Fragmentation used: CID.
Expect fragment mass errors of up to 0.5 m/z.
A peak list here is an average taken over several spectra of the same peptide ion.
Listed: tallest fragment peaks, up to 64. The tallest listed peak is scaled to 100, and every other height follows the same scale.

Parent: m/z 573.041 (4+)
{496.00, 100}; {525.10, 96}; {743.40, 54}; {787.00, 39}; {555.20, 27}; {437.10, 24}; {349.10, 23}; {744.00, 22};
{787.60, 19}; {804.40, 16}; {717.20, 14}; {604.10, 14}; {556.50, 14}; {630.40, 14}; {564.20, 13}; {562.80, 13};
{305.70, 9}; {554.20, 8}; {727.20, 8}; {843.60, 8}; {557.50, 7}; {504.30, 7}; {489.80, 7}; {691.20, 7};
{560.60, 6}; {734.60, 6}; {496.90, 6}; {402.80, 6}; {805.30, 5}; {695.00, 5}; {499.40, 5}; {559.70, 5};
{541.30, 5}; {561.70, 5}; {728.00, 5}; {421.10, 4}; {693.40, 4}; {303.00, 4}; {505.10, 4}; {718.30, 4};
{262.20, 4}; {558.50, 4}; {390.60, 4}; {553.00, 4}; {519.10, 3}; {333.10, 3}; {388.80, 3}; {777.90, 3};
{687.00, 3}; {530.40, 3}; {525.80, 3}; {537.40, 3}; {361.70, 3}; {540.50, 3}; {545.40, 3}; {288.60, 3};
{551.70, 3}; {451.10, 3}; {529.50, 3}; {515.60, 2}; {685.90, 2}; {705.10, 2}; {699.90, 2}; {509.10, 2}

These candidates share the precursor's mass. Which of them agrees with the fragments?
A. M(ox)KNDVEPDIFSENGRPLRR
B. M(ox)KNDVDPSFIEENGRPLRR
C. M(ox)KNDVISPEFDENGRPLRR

Chosen: C (M(ox)KNDVISPEFDENGRPLRR).

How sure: confident
Identified fragments: 349.10 (y5^2); 496.00 (y12^3); 525.10 (y13^3); 541.30 (y4); 556.50 (y9^2 or y14-H2O^3); 562.80 (y14^3); 604.10 (b5); 630.40 (y10^2); 717.20 (b6); 718.30 (b6 M+1); 743.40 (y12^2); 787.00 (y13^2); 804.40 (b7); 805.30 (b7 M+1)